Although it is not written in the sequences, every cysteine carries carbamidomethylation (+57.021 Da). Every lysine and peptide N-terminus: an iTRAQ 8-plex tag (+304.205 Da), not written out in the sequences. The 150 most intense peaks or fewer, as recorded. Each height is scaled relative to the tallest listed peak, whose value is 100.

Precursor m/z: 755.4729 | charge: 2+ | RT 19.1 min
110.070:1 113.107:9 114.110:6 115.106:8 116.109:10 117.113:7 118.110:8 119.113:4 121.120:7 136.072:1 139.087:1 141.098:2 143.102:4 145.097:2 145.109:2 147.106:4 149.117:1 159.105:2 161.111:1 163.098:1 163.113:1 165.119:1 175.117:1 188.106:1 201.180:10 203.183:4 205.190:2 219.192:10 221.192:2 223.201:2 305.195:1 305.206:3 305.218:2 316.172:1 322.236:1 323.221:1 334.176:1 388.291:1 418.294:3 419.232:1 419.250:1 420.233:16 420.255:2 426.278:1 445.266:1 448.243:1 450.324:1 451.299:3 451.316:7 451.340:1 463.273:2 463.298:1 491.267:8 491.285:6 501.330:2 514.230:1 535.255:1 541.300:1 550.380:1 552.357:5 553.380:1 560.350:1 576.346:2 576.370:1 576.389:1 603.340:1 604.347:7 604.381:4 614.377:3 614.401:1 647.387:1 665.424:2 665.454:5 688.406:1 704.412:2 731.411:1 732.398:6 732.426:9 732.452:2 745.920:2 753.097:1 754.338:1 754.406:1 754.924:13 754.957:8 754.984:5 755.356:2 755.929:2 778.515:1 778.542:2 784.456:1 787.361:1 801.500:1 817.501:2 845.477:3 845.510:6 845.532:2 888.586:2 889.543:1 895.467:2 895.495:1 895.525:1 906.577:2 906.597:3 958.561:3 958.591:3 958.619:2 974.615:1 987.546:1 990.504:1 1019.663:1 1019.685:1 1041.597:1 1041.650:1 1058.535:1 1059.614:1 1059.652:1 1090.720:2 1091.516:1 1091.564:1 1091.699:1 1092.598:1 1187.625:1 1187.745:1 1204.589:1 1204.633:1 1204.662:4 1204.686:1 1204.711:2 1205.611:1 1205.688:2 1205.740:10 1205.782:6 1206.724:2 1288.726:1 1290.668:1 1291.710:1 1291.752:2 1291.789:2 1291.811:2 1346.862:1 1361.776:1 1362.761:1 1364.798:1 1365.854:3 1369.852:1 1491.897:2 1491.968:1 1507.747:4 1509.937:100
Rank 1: DAIQIITK
Match confidence: highly likely
Could also be: n/a
Modifications: only the fixed ones | Chemical formula: C54[13C]14H120N16[15N]2O19 | Precursor error: -5.0 ppm | Matched intensity: 22% | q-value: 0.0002 | Residues the ladder does not order: none
Matched peaks: reporter 113.107 | reporter 114.110 | reporter 115.106 | reporter 116.109 | reporter 117.113 | reporter 118.110 | reporter 119.113 | reporter 121.120 | y(1) 451.316 | b(2) 491.285 | y(6)-H2O 2+ 501.330 | a(3) 576.370 | y(3) 665.454 | b(4) 732.426 | y(4) 778.542 | b(5) 845.510 | y(5)-H2O 888.586 | y(5) 906.597 | b(6) 958.591 | y(6) 1019.685 | b(7) 1059.652 | y(7) 1090.720

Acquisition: The specimen is from Arachis hypogaea. The sample: run type: fraction series; material: shell; extract: high-pH reversed-phase peptide fraction; itraq channels: mixed treatment conditions. The proteins had been digested by trypsin. Acquisition was done on TripleTOF 5600.